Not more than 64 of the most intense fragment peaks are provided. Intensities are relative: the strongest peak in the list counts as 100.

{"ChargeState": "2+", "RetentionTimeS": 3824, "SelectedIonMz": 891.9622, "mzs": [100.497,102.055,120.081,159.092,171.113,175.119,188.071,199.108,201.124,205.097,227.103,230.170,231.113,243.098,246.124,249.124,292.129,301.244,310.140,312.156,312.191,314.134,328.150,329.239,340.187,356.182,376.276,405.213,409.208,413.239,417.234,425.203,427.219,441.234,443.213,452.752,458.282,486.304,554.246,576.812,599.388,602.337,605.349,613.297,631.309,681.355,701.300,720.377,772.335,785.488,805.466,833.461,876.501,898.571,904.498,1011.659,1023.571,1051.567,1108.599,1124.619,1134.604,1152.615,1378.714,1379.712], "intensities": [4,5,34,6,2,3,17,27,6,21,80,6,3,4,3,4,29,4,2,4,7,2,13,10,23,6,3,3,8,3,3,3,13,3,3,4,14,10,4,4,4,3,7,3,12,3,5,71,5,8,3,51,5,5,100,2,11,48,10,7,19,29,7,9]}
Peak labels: 904.498 -> b6; 227.103 -> internal-PE; 720.377 -> b4; 833.461 -> b5; 1051.567 -> b7; 120.081 -> Imm-F; 1152.615 -> b8; 292.129 -> y2; 199.108 -> internal-TP; 340.187 -> internal-PEI; 205.097 -> y1; 1134.604 -> b8-H2O; 458.282 -> b2; 427.219 -> internal-PEIS; 328.150 -> internal-TPE; 631.309 -> y5; 1023.571 -> a7; 329.239 -> b1; 1379.712 -> b10 M+1; 605.349 -> b3; 1378.714 -> b10; 1124.619 -> a8; 201.124 -> internal-IS; 230.170 -> whole tag; 159.092 -> Imm-W; 876.501 -> a6; 102.055 -> Imm-E; 249.124 -> internal-FT; 301.244 -> a1; 441.234 -> internal-TPEI; 405.213 -> y3; 805.466 -> a5; 613.297 -> y5-H2O; 231.113 -> internal-FT-H2O; 171.113 -> internal-TP-CO; 310.140 -> internal-TPE-H2O
Ranking:
1. (tmt)-VEFDLAFTPEISW: very strong
Elemental formula: C83[13C]4H124N15[15N]O24
Monoisotopic mass: 1781.9079 Da
Precursor error: +1.1 ppm
Bonds covered: 11 of 12
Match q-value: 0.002
Precursor neutral mass: 1781.910 Da
Peptide ends: one end was not made by the enzyme
Order not shown by the fragments: P9-E10

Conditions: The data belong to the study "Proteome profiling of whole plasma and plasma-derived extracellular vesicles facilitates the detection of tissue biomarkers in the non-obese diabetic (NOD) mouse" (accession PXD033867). Source organism: Mus musculus. Plasma from pre-diabetic NOD mice (a type 1 diabetes model) was profiled as whole depleted plasma and as plasma-derived extracellular vesicle fractions. The aim was to test whether parallel analysis increases proteome depth and helps find tissue-enriched proteins. Experimental condition: strain: NOD; fraction: HiRIEF fraction 01. Peptides were produced with trypsin as the protease. For these measurements the instrument was Q Exactive HF and fragmentation was done by HCD.